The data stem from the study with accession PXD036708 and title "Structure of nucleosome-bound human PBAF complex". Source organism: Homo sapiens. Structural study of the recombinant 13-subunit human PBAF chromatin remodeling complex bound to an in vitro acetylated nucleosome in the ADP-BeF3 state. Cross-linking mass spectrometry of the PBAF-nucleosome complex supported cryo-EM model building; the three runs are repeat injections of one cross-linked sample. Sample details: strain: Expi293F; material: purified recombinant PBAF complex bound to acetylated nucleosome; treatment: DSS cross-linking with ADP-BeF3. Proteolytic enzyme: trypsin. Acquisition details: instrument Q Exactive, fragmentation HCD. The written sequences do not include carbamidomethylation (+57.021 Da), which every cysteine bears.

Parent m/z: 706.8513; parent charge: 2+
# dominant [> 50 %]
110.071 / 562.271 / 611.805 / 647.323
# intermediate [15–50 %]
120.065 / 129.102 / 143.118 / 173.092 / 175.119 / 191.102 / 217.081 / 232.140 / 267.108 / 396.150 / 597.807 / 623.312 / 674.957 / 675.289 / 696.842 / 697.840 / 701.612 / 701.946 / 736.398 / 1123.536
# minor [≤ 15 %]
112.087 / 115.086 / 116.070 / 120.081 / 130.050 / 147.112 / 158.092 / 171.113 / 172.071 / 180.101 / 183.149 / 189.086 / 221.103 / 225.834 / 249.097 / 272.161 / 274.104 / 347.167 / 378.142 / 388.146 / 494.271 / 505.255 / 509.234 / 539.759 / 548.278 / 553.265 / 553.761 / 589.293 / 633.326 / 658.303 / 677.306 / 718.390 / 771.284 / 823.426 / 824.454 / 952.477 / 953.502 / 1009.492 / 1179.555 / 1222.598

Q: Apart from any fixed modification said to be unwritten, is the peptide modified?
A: None.

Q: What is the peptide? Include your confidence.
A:
#1 KVEHEISEGNVAT	99%

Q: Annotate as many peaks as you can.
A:
mz,ion
120.065,y1 +T
191.102,y2 +A
677.306,y7
494.271,b4
623.312,b5 +E
736.398,b6 +I
823.426,b7 +S
952.477,b8 +E
1009.492,b9 +G
505.255,b9 2+
1123.536,b10 +N
562.271,b10 2+
1222.598,b11 +V
611.805,b11 2+
647.323,b12 2+ +A
173.092,y2-H2O
272.161,y3-H2O
718.390,b6-H2O
553.265,b10-H2O 2+
553.761,b10-NH3 2+
697.840,prec-H2O 2+
143.118,internal VA-CO
171.113,internal VA
172.071,internal GN
189.086,internal SE-CO
217.081,internal SE
249.097,internal EH-H2O
267.108,internal EH
274.104,internal SEG
378.142,internal EHE-H2O
388.146,internal SEGN
396.150,internal EHE
509.234,internal EHEI
110.071,immonium H

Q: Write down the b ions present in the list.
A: b4, b5, b6, b7, b8, b9, b10, b11 and b12.